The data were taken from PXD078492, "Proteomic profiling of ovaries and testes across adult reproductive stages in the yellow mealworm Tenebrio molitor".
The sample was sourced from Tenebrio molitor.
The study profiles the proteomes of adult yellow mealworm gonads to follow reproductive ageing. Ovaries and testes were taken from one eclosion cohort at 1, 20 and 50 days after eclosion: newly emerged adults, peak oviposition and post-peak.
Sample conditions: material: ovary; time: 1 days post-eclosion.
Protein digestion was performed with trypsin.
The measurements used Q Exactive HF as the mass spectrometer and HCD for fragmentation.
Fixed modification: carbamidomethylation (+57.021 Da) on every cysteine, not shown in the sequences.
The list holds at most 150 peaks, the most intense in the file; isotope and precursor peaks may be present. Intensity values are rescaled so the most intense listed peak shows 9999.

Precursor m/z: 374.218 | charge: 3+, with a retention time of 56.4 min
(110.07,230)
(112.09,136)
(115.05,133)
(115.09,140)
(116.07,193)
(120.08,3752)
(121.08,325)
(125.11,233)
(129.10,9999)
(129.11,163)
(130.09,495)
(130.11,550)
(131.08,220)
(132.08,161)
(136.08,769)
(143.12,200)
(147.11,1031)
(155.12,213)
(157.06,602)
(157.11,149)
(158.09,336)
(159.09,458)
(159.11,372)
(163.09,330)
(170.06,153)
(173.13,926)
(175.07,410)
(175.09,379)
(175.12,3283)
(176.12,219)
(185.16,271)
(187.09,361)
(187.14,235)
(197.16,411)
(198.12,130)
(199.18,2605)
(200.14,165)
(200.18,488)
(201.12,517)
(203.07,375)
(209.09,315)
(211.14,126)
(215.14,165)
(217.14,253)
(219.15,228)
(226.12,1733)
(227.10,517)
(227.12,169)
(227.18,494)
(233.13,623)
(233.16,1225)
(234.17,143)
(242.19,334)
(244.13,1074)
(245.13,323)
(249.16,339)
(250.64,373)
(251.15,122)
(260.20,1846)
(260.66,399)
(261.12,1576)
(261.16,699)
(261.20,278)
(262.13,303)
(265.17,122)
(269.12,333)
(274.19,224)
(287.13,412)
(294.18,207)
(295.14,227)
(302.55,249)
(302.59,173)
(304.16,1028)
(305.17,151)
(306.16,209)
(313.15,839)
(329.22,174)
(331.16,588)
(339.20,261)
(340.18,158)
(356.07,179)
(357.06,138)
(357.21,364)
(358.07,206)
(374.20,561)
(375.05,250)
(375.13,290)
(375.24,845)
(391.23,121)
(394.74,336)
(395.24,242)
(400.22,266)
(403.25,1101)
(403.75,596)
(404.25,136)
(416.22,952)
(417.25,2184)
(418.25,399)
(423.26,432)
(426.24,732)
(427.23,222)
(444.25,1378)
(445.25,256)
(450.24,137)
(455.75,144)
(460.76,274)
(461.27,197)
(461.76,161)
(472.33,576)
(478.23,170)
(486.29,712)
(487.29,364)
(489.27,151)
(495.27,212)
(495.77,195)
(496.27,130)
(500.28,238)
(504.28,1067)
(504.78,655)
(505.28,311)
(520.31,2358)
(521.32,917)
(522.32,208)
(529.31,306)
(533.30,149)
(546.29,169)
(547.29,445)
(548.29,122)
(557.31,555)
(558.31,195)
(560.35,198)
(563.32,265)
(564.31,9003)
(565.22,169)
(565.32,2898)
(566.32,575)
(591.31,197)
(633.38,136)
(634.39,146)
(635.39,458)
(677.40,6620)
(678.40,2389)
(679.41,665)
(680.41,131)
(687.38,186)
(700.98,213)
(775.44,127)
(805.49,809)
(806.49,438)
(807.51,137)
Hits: {"LSDKIFLER": "confident, 99%"}
Mods: none
Intensity explained: 53%
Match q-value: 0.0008
Neutral mass: 1119.632 Da
Residues whose order the peaks leave open: none
Peak annotations: R-NH3 immonium at 112.09; F immonium at 120.08; F immonium+i at 121.08; R immonium at 129.11; y1-H2O at 157.11; y1-NH3 at 158.09; a2 at 173.13; int SD-CO at 175.07; y1 at 175.12; y1+i at 176.12; b2 at 201.12; int SD at 203.07; int IF-CO at 233.16; int IF-CO+i at 234.17; int KI at 242.19; int DK at 244.13; int DK+i at 245.13; int IF at 261.16; y2-NH3 at 287.13; y2 at 304.16; y2+i at 305.17; int SDK-H2O at 313.15; int SDK at 331.16; y5^2 at 339.20; int DKI at 357.21; y6-NH3^2 at 394.74; y6-NH3^2+i at 395.24; y3-NH3 at 400.22; y6^2 at 403.25; y6^2+i at 403.75; y6^2+2i at 404.25; y3 at 417.25; y3+i at 418.25; b4-H2O at 426.24; b4-H2O+i at 427.23; b4 at 444.25; b4+i at 445.25; y7^2 at 460.76; y7^2+i at 461.27; y8-H2O^2 at 495.27; y8^2 at 504.28; y8^2+i at 504.78; y8^2+2i at 505.28; y4-NH3 at 547.29; y4-NH3+i at 548.29; y4 at 564.31; y4+i at 565.32; y4+2i at 566.32; y5 at 677.40; y5+i at 678.40; y5+2i at 679.41; y5+3i at 680.41; b6-NH3 at 687.38; y6 at 805.49; y6+i at 806.49